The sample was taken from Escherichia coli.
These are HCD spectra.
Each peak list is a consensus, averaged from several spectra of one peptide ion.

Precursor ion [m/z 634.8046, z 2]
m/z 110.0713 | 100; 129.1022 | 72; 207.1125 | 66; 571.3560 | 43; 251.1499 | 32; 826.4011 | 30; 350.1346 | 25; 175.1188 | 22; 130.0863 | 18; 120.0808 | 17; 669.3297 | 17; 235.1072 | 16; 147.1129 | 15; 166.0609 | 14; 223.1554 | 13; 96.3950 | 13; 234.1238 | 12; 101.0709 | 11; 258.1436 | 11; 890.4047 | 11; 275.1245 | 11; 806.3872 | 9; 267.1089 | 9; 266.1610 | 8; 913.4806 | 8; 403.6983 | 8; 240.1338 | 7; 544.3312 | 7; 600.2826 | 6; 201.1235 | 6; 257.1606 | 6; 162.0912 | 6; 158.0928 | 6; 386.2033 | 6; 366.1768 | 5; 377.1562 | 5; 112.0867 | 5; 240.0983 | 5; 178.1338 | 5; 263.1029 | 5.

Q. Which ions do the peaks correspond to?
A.
- y1, 147.11
- y5, 669.33
- y6, 806.39
- y6++, 403.70
- b2, 235.11
- b3, 350.13
- b5, 600.28
- y1-H2O, 129.10
- y1-NH3, 130.09
- y2-H2O, 257.16
- y2-NH3, 258.14
- y3-NH3, 386.20
- a2, 207.11
- int(IH-CO), 223.16
- int(IH), 251.15
- int(FD), 263.10
- int(HE), 267.11
- int(HH), 275.12
- int(DIH), 366.18
- immonium Q, 101.07
- immonium H, 110.07
- immonium F, 120.08

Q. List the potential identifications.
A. SFDIHHEQQK - 0.99